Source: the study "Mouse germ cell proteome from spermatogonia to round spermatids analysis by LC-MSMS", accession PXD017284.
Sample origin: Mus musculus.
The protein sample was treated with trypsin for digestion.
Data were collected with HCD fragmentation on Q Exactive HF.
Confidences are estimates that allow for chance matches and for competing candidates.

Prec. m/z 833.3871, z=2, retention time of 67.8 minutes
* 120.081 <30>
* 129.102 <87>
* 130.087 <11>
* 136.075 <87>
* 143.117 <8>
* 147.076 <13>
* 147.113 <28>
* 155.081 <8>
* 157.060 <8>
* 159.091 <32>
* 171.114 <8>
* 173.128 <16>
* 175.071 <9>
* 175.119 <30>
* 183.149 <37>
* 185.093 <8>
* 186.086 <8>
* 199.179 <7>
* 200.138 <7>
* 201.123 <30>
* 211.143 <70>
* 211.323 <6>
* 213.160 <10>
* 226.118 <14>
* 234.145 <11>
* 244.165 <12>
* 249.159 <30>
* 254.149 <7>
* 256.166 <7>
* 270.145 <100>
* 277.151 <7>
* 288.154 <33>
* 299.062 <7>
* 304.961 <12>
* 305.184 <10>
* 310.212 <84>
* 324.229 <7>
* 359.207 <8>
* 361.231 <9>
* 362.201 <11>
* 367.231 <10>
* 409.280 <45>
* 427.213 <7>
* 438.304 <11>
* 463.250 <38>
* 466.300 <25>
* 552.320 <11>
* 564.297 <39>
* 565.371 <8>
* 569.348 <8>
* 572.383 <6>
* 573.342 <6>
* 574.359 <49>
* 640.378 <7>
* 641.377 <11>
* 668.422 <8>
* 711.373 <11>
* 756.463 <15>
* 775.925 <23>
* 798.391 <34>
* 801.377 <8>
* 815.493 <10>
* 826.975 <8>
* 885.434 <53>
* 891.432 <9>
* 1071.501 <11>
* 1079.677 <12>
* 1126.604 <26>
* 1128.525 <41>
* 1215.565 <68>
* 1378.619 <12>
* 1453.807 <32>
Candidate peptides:
- SSLYSGWSSFTTGASK (99%)
Precursor error: -5.1 ppm; Share of listed intensity explained: 54%; Bonds covered: 14 of 15; Cleavage: one end was not made by the enzyme; Order taken from the database: none
Fragment matches: b3-18 270.145 | y1-18 129.102 | imm(Y) 136.075 | y12 1215.565 | y9 885.434 | y11 1128.525 | y6 564.297 | y5 463.250 | y8 798.391 | b3 288.154 | imm(W) 159.091 | int(LY-28) 249.159 | imm(F) 120.081 | int(SL) 201.123 | y1 147.113 | int(SL-28) 173.128 | a2 147.076 | y13 1378.619 | y1-17 130.087 | y7 711.373 | y4 362.201 | y10 1071.501 | y2 234.145 | y3 305.184 | b2 175.071 | b2-18 157.060 | int(LY) 277.151